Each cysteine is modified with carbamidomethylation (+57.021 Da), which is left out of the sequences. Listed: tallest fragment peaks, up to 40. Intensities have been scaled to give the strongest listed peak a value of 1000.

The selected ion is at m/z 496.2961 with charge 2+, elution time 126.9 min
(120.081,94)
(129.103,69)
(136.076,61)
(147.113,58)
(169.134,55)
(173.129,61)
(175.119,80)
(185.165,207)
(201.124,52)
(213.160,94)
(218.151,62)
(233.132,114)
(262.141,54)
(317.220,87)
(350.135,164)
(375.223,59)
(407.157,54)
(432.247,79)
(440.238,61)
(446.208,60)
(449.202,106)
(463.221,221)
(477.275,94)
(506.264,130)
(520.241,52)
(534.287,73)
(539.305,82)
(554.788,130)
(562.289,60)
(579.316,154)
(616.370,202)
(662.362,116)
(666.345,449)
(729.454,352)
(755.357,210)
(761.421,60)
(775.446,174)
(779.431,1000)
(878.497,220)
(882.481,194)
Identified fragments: 147.11 y1, 218.15 y2, 317.22 y3, 432.25 y4, 579.32 y5, 666.35 y6, 779.43 y7, 878.50 y8, 213.16 b2, 129.10 y1-H2O, 201.12 y2-NH3, 562.29 y5-NH3, 761.42 y7-H2O, 185.17 a2, 350.14 SFD internal, 449.20 SFDV internal, 463.22 LSFD internal, 120.08 F immonium
Match: IVLSFDVAK [99%]
Modifications: none; Calculated monoisotopic mass: 990.5750 Da; Matched intensity: 57%

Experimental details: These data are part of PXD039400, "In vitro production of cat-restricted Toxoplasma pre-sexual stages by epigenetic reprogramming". Organisms in this study: Homo sapiens and Toxoplasma gondii RH. Recorded for this sample: strain: RH AP2XII-1 mAID / AP2XI-2 mAID; material: infected human foreskin fibroblast cells; genotype: AP2XII-1 and AP2XI-2 conditional double knockdown (auxin-inducible degron); treatment: indole-3-acetic acid (AP2 depletion); time: 48 h; medium: DMEM with 10% fetal bovine serum. Digestion enzyme: trypsin. Analysis was carried out on Q Exactive HF.